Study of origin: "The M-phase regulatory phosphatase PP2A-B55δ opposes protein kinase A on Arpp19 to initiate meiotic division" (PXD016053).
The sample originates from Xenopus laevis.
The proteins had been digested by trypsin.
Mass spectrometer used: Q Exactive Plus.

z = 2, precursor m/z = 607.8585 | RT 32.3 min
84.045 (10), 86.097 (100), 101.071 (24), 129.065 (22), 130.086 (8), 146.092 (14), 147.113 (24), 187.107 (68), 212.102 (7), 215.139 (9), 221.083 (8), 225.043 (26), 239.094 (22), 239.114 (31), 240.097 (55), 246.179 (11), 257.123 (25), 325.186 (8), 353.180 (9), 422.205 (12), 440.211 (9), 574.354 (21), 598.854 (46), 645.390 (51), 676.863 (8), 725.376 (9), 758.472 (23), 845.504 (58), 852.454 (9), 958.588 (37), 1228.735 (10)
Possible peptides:
  QQISLATQVVK (0.99)
Mass error: -0.5 ppm
Fragment assignments: 84.045 = imm. Q-NH3; 86.097 = imm. L/I; 101.071 = a1; 130.086 = y1-NH3; 147.113 = y1; 239.114 = b2-H2O; 240.097 = b2-NH3; 246.179 = y2; 257.123 = b2; 353.180 = b3-NH3; 440.211 = b4-NH3; 574.354 = y5; 598.854 = parent-H2O++; 645.390 = y6; 725.376 = b7-NH3; 758.472 = y7; 845.504 = y8; 852.454 = b8-H2O; 958.588 = y9